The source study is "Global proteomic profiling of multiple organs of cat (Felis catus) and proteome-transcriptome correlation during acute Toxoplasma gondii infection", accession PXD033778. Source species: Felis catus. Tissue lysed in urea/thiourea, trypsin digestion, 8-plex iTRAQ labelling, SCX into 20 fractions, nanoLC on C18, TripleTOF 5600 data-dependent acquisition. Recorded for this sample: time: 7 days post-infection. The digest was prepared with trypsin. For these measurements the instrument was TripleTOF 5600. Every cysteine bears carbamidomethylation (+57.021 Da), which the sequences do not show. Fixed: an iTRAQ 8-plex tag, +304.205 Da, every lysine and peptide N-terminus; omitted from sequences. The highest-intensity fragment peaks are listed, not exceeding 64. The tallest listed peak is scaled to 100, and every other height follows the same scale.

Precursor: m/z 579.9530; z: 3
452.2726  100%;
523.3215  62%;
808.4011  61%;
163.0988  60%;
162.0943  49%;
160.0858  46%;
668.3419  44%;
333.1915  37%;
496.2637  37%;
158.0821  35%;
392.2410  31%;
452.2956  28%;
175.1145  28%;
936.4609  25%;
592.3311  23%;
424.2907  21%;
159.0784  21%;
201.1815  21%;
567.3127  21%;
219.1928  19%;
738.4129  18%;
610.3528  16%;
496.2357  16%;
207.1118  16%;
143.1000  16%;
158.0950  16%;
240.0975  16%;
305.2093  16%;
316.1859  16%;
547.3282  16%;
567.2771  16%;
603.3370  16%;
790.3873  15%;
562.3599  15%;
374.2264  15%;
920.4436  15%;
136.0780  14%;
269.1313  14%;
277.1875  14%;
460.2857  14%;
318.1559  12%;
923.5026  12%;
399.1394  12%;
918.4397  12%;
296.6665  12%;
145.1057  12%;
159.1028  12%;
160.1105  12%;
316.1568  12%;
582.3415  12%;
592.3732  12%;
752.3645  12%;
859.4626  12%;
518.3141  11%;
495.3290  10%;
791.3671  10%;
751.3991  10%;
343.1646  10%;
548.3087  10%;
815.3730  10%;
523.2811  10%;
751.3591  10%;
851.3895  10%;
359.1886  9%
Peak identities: 333.1915 [y3], 496.2637 [y4], 668.3419 [y6], 815.3730 [y7], 523.3215 [b2], 610.3528 [b3], 738.4129 [b4], 923.5026 [b6], 158.0950 [y1-NH3], 316.1568 [y3-NH3], 808.4011 [y8-CH4SO], 936.4609 [y9-CH4SO], 592.3311 [b3-H2O], 424.2907 [a1], 495.3290 [a2], 136.0780 [Imm-Y]
Proposed peptide: FASQQGM(ox)TAYGTR - 99%
Elemental formula: C67[13C]7H116N21[15N]O24S | Precursor error: -5.0 ppm | Matched intensity: 31% | Bonds covered: 7 of 12 | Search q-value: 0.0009 | Protein match: Calponin (CNN1, A0ABI7ZW27) | Order taken from the database: F1-A2, Q5-G6, T8-A9, G11-R13